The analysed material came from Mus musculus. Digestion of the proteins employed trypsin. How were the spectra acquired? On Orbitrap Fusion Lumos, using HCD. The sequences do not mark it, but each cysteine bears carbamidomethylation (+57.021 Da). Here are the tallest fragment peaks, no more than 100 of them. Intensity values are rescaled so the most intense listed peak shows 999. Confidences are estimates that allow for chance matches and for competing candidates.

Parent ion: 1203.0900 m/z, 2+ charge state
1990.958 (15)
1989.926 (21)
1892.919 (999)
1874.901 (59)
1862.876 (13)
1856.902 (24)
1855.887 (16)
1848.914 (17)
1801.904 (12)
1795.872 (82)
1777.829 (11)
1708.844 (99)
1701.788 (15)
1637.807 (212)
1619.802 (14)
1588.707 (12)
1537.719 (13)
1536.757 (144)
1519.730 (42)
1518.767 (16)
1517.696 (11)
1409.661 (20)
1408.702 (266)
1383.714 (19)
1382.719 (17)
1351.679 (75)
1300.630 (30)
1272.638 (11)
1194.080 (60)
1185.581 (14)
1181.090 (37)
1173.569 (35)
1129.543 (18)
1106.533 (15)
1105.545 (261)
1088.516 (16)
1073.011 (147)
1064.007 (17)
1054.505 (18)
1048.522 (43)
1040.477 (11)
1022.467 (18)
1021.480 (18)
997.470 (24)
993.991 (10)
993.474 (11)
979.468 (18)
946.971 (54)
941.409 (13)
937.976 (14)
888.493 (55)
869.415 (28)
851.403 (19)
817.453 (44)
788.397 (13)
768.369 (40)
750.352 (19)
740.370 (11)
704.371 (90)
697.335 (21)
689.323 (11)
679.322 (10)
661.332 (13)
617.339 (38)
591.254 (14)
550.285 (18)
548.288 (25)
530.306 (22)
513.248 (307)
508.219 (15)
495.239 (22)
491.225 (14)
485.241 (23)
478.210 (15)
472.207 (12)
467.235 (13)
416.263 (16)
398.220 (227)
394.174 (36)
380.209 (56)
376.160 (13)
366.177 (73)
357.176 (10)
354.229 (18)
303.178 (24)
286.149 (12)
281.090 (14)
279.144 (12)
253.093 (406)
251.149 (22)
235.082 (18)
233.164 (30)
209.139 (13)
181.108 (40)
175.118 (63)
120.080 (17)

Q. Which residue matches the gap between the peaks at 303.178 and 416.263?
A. For a gap of 113.085, the match is leucine or isoleucine (L/I), with residue mass 113.084.

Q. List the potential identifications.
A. FLHDPSATQGFVGCALSSNIQR - secure, 99%

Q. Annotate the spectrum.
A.
Imm-F: 120.080
y1: 175.118
a2: 233.164
internal LH: 251.149
internal HD: 253.093
y2-NH3: 286.149
y2: 303.178
internal PSAT: 357.176
internal LHD: 366.177
b3-H2O: 380.209
b3: 398.220
y3: 416.263
b4-H2O: 495.239
b4: 513.248
y4: 530.306
y5: 617.339
b13++: 679.322
b6: 697.335
y6: 704.371
a7: 740.370
b7-H2O: 750.352
b7: 768.369
y7: 817.453
b16++: 851.403
b8: 869.415
y8: 888.493
y18-H2O++: 937.976
y18++: 946.971
b9-H2O: 979.468
b9: 997.470
y9: 1048.522
b10: 1054.505
y20-H2O++: 1064.007
y20++: 1073.011
y10-NH3: 1088.516
y10: 1105.545
y21++: 1129.543
p-H2O++: 1194.080
a12: 1272.638
b12: 1300.630
y12: 1351.679
y13: 1408.702
b14: 1517.696
y14-H2O: 1518.767
y14-NH3: 1519.730
y14: 1536.757
b15: 1588.707
y15-H2O: 1619.802
y15: 1637.807
b16: 1701.788
y16: 1708.844
y17: 1795.872
y18-H2O: 1874.901
y18: 1892.919
b19: 1989.926
y19-NH3: 1990.958

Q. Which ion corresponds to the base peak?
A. m/z 1892.919: y18, the last 18 residues (PSATQGFVGCALSSNIQR), charge 1+.

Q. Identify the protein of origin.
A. Selenium-binding protein 2 (Selenbp2, Q63836), residues 255 to 276; the same sequence is also encoded elsewhere (other genes: 1).

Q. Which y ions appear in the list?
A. y1, y2, y3, y4, y5, y6, y7, y8, y9, y10, y12, y13, y14, y15, y16, y17, y18, y20 and y21.

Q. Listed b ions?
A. b3, b4, b6, b7, b8, b9, b10, b12, b13, b14, b15, b16 and b19.